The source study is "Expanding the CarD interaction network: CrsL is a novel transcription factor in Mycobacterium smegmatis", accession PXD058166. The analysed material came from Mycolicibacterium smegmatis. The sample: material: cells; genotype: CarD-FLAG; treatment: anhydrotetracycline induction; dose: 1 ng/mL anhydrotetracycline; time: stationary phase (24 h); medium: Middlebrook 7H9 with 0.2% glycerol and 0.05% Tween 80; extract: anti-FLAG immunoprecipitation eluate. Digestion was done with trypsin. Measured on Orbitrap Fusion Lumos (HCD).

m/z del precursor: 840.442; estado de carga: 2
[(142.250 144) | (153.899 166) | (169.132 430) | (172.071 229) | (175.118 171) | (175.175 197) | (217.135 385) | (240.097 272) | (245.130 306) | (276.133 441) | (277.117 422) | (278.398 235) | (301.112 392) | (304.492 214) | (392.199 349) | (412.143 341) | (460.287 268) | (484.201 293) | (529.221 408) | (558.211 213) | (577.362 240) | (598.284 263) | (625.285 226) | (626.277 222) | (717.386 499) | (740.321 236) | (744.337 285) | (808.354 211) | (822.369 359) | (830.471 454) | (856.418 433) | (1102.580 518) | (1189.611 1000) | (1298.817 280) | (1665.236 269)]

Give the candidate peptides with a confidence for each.
1) IMFVSGSQLGAELATR, probability 99%

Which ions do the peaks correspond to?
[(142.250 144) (?) | (153.899 166) (?) | (169.132 430) (?) | (172.071 229) (?) | (175.118 171) (y1) | (175.175 197) (?) | (217.135 385) (a2) | (240.097 272) (?) | (245.130 306) (b2) | (276.133 441) (?) | (277.117 422) (?) | (278.398 235) (?) | (301.112 392) (?) | (304.492 214) (?) | (392.199 349) (b3) | (412.143 341) (?) | (460.287 268) (y4) | (484.201 293) (?) | (529.221 408) (?) | (558.211 213) (?) | (577.362 240) (?) | (598.284 263) (?) | (625.285 226) (?) | (626.277 222) (?) | (717.386 499) (y7) | (740.321 236) (?) | (744.337 285) (?) | (808.354 211) (?) | (822.369 359) (?) | (830.471 454) (y8) | (856.418 433) (?) | (1102.580 518) (y11) | (1189.611 1000) (y12) | (1298.817 280) (?) | (1665.236 269) (?)]

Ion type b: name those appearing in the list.
b2 and b3.

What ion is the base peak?
The peak at m/z 1189.611 belongs to y12, i.e. the last 12 residues (SGSQLGAELATR), charge 1+.